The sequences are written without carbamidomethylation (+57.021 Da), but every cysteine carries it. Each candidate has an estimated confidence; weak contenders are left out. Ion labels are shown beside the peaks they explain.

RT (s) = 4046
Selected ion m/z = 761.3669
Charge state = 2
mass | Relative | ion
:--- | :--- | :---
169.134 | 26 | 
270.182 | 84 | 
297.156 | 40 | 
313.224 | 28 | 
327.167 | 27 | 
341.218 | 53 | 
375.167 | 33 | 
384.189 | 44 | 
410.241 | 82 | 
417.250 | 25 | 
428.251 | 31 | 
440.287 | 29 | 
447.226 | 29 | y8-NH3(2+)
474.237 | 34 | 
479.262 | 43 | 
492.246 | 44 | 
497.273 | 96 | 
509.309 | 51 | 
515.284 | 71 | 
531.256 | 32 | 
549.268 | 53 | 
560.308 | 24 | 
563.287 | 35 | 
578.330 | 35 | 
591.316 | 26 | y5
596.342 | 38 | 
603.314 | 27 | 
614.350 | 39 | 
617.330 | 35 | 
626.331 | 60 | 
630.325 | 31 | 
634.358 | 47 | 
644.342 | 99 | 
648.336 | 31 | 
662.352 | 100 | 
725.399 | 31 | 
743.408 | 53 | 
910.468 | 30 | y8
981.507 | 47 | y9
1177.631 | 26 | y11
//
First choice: (fo)-SNDPVATAFAEMLK
Chance of being right: 0.35
Other candidates: nothing close

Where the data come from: Source species: Homo sapiens. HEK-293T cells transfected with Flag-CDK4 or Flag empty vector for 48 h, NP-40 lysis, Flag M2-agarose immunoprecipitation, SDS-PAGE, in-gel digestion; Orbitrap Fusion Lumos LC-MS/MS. Conditions of this sample: strain: HEK-293T; material: cells; genotype: Flag-CDK4 overexpression; treatment: anti-Flag immunoprecipitation; time: 48 h after transfection; extract: Flag M2-agarose pull-down, SDS-PAGE. Proteolysis: trypsin. Acquired on Orbitrap Fusion Lumos with HCD.